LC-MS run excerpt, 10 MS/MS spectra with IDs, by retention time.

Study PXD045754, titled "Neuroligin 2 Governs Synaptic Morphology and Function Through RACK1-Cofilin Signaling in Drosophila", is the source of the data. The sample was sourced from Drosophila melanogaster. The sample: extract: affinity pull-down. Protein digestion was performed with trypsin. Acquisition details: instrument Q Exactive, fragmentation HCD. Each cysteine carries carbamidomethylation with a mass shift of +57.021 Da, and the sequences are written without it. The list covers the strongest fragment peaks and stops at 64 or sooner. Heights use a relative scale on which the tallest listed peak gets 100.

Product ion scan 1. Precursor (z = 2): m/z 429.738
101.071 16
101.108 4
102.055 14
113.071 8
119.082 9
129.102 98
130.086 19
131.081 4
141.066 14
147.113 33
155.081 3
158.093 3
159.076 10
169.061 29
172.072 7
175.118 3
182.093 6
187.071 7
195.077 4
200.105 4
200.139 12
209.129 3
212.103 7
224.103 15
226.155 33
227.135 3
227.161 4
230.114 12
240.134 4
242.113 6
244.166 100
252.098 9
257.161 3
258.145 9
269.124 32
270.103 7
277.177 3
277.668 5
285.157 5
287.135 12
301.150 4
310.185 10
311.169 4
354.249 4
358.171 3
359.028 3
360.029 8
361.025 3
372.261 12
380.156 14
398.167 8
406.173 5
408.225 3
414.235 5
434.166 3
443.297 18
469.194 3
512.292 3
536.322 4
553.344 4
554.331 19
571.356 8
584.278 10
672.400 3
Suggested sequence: EGTQAKPK (99%)
Monoisotopic mass: 857.4607 Da; Precursor neutral mass: 857.461 Da
Fragment assignments:
mz,ion
244.166,y2
129.102,y1-18
147.113,y1
226.155,y2-18
269.124,internal GTQ-18
169.061,b2-18
554.331,y5-17
130.086,y1-17
443.297,y4
101.071,immonium Q
102.055,a1
200.139,internal AK
372.261,y3
230.114,internal TQ
287.135,internal GTQ
159.076,a2
571.356,y5
398.167,b4-18
187.071,b2
212.103,internal TQ-18
277.668,y5-17^2+
200.105,internal QA
101.108,immonium K
301.150,internal TQA
354.249,y3-18
672.400,y6
358.171,internal GTQA

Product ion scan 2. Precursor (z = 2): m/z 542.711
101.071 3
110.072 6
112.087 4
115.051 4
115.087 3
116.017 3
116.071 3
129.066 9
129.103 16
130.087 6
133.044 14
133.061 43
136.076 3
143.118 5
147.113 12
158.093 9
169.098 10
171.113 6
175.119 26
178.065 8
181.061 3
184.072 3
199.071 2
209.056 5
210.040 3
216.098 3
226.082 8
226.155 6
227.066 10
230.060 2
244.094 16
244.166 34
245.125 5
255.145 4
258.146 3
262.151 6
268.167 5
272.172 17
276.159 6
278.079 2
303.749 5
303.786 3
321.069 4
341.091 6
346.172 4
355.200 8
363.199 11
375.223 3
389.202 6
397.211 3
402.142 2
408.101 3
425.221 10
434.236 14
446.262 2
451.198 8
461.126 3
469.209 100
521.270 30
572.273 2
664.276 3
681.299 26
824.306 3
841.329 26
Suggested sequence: DQCCSATSR (99%)
Monoisotopic mass: 1083.4073 Da; Precursor neutral mass: 1083.407 Da
Fragment assignments:
mz,ion
521.270,y5
841.329,y7
175.119,y1
681.299,y6
244.094,b2
434.236,y4
133.044,immonium C(cam)
363.199,y3
227.066,b2-17
158.093,y1-17
226.082,b2-18
262.151,y2
245.125,y2-17
346.172,y3-17
112.087,immonium R-17
101.071,immonium Q
824.306,y7-17
408.101,internal CCS
216.098,a2
664.276,y6-17

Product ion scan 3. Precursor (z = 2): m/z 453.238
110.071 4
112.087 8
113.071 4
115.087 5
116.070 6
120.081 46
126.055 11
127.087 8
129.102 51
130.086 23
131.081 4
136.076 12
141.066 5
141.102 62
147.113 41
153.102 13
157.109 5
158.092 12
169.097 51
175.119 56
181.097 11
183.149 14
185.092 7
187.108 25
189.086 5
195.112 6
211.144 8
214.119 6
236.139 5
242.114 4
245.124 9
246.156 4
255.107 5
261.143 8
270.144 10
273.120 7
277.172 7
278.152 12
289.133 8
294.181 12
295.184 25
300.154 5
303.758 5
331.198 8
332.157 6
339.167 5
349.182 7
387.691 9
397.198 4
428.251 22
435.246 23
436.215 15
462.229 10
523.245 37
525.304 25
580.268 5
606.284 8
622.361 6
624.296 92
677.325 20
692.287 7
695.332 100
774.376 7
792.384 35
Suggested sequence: IPATSSSSR (99%)
Monoisotopic mass: 904.4614 Da; Precursor neutral mass: 904.461 Da
Fragment assignments:
mz,ion
695.332,y7
624.296,y6
141.102,internal PA-28
175.119,y1
169.097,internal PA
523.245,y5
792.384,y8
677.325,y7-18
436.215,y4
183.149,a2
158.092,y1-17
270.144,internal PAT
387.691,y8-18^2+
245.124,y2-17
606.284,y6-18
211.144,b2
112.087,immonium R-17
774.376,y8-18
349.182,y3
332.157,y3-17
157.109,y1-18
339.167,y7-18^2+
189.086,internal TS

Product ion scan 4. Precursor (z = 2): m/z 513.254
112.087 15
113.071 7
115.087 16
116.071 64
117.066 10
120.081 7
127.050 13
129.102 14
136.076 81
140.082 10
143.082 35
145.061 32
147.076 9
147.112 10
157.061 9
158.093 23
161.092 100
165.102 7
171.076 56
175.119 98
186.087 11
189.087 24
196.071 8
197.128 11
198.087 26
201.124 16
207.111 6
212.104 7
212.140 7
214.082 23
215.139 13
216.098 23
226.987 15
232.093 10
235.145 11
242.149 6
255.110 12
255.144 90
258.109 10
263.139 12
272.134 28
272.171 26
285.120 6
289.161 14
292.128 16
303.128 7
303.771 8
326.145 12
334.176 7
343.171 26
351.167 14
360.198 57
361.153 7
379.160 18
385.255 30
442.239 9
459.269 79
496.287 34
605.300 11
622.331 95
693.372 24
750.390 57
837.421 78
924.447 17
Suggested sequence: TSSGAYVANR (99%)
Monoisotopic mass: 1024.4938 Da; Precursor neutral mass: 1024.493 Da
Fragment assignments:
mz,ion
161.092,a2
175.119,y1
622.331,y5
136.076,immonium Y
459.269,y4
837.421,y8
750.390,y7
360.198,y3
171.076,b2-18
145.061,internal SG
272.134,y2-17
198.087,internal SGA-18
343.171,y3-17
189.087,b2
693.372,y6
158.093,y1-17
216.098,internal SGA
214.082,internal SSG-18
379.160,internal SGAY
924.447,y9
292.128,internal GAY
112.087,immonium R-17
289.161,y2
127.050,internal SG-18
263.139,internal YV
235.145,internal YV-28
186.087,internal AN
605.300,y5-17
232.093,internal SSG
258.109,b3-18
117.066,internal SG-28
442.239,y4-17
334.176,internal AYV
303.128,internal SSGA

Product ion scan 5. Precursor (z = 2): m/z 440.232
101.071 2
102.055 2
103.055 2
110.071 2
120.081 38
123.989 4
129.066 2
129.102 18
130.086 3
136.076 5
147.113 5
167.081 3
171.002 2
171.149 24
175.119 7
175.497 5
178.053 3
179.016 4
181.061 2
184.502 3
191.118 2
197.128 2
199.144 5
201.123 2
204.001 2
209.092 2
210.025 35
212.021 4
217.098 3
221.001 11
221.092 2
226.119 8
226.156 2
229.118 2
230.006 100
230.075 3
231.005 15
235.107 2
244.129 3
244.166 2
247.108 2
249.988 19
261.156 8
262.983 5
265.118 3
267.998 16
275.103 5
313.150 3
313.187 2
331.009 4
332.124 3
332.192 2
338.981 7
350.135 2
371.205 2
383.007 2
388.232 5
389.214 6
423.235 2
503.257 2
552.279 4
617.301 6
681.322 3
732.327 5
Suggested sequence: VVEYGANK (90%)
Monoisotopic mass: 878.4498 Da; Precursor neutral mass: 878.449 Da
Fragment assignments:
mz,ion
171.149,a2
129.102,y1-18
261.156,y2
389.214,y4
199.144,b2
147.113,y1
136.076,immonium Y
552.279,y5
244.129,y2-17
130.086,y1-17
681.322,y6
102.055,immonium E
332.192,y3
371.205,y4-18

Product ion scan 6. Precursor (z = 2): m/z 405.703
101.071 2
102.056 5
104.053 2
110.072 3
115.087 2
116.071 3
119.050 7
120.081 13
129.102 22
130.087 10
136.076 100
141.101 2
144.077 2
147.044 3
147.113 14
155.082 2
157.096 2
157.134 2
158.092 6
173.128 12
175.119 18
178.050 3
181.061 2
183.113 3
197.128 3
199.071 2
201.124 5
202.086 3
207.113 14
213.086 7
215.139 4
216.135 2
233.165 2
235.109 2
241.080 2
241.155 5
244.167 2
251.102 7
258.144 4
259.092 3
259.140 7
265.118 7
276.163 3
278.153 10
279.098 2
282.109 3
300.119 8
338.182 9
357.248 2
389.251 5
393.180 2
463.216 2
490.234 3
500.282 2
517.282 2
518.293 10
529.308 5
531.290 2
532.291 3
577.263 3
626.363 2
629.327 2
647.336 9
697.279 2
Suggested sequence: TVFSNDK (90%)
Monoisotopic mass: 809.3919 Da; Precursor neutral mass: 809.391 Da
Fragment assignments:
mz,ion
129.102,y1-18
147.113,y1
120.081,immonium F
173.128,a2
130.087,y1-17
201.124,b2
183.113,b2-18
463.216,y4

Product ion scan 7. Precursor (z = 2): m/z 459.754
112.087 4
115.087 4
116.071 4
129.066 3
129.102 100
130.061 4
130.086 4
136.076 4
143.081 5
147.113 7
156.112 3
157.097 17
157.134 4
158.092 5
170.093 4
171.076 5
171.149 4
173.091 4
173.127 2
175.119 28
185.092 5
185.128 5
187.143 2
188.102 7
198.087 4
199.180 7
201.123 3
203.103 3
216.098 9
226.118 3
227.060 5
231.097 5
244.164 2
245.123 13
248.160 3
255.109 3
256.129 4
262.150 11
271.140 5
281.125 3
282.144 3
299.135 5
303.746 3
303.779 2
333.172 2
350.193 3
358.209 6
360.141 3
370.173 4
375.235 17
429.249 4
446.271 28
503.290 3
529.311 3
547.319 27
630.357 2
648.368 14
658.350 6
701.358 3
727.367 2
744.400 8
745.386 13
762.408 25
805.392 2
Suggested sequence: GVNTTALSR (99%)
Monoisotopic mass: 917.4930 Da; Precursor neutral mass: 917.493 Da
Fragment assignments:
mz,ion
129.102,a2
175.119,y1
446.271,y4
547.319,y5
762.408,y7
157.097,b2
375.235,y3
648.368,y6
245.123,y2-17
745.386,y7-17
262.150,y2
216.098,internal NT
188.102,internal NT-28
358.209,y3-17
185.128,internal AL
158.092,y1-17
271.140,b3
185.092,internal TT-18
173.091,internal TA
198.087,internal NT-18
112.087,immonium R-17
157.134,internal AL-28
429.249,y4-17
201.123,internal LS
203.103,internal TT
529.311,y5-18
630.357,y6-18
173.127,internal LS-28
727.367,b8-17

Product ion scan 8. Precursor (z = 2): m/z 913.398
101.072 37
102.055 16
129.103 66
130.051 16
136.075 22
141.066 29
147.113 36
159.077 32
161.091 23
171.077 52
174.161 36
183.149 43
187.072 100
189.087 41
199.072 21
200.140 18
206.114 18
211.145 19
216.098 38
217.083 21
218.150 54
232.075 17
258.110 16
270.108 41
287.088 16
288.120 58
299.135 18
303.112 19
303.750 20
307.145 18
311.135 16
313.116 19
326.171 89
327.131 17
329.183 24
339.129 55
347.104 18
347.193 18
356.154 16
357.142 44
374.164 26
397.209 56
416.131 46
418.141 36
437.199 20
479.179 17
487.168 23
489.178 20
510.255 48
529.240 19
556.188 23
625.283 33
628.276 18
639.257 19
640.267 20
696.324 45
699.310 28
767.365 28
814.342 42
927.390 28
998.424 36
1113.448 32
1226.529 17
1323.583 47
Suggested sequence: ADTSQPLDACAADYEAK (99%)
Monoisotopic mass: 1824.7836 Da; Precursor neutral mass: 1824.781 Da
Fragment assignments:
mz,ion
187.072,b2
326.171,internal PLD
129.103,y1-18
288.120,b3
397.209,internal PLDA
218.150,y2
510.255,y4
1323.583,y12
696.324,y6
357.142,b4-18
270.108,b3-18
101.072,immonium Q
418.141,internal DACA
147.113,y1
998.424,y9
625.283,y5
159.077,a2
1113.448,y10
767.365,y7
927.390,y8
329.183,y3-18
136.075,immonium Y
303.112,internal ACA
347.193,y3
200.140,y2-18
628.276,internal PLDACA
347.104,internal DAC
479.179,internal ADYE
1226.529,y11
102.055,immonium E
258.110,internal AAD

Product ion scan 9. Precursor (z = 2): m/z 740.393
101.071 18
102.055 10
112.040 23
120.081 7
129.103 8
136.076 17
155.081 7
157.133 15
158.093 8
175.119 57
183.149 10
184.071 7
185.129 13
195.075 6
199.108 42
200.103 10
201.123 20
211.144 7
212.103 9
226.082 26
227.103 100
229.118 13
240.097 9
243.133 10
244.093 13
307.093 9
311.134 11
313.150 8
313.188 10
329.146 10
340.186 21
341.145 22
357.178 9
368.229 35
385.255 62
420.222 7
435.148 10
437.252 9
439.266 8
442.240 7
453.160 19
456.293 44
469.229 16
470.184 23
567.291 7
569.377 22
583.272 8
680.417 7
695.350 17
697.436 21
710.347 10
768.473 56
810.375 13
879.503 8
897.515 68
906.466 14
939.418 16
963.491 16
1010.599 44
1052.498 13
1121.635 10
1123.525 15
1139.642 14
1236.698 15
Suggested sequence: [Acetyl]-SNPEIEAQLAPLR (99%)
Monoisotopic mass: 1478.7729 Da; Precursor neutral mass: 1478.771 Da
Fragment assignments:
mz,ion
227.103,internal PE
897.515,y8
385.255,y3
175.119,y1
768.473,y7
456.293,y4
1010.599,y9
199.108,internal PE-28
368.229,y3-17
226.082,b2-18
470.184,b4
341.145,b3
569.377,y5
697.436,y6
340.186,internal PEI
453.160,b4-17
101.071,immonium Q
469.229,internal PEIE
157.133,internal LA-28
1236.698,y11
1139.642,y10
185.129,internal LA
244.093,b2
311.134,internal EAQ-18
243.133,internal EI
200.103,internal AQ
183.149,internal PL-28
1121.635,y10-18
329.146,internal EAQ
313.188,internal AQL
102.055,a1
212.103,internal NP
313.150,a3
879.503,y8-18
439.266,y4-17
158.093,y1-17
583.272,b5
211.144,internal PL
Likely also present: VEQALEDQFTSGR (2+, m/z 740.36): b2 229.118, b3 357.178, y4 420.222, y5 567.291, y6 695.350, y7 810.375, y8 939.418, y9 1052.498

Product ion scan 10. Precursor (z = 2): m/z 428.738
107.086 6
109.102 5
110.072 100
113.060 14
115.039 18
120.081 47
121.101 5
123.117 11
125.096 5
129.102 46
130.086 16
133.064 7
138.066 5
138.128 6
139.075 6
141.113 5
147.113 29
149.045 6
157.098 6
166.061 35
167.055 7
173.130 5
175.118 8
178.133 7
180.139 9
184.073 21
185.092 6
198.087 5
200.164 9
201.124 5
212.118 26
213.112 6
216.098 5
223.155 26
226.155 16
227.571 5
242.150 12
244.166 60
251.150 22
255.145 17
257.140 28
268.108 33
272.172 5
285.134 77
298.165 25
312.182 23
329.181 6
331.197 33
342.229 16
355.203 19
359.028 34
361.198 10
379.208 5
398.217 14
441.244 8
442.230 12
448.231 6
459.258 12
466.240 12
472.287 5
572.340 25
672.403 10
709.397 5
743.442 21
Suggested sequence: FHIQSPK (99%)
Monoisotopic mass: 855.4603 Da; Precursor neutral mass: 855.461 Da
Fragment assignments:
mz,ion
110.072,immonium H
285.134,b2
244.166,y2
120.081,immonium F
129.102,y1-18
331.197,y3
147.113,y1
257.140,a2
223.155,internal HI-28
572.340,y5
251.150,internal HI
355.203,y6^2+
226.155,y2-18
130.086,y1-17
398.217,b3
242.150,internal IQ
459.258,y4
466.240,internal HIQS
442.230,y4-17
441.244,y4-18
329.181,internal IQS
185.092,internal SP
157.098,internal SP-28
216.098,internal QS
709.397,y6
198.087,internal QS-18
379.208,internal HIQ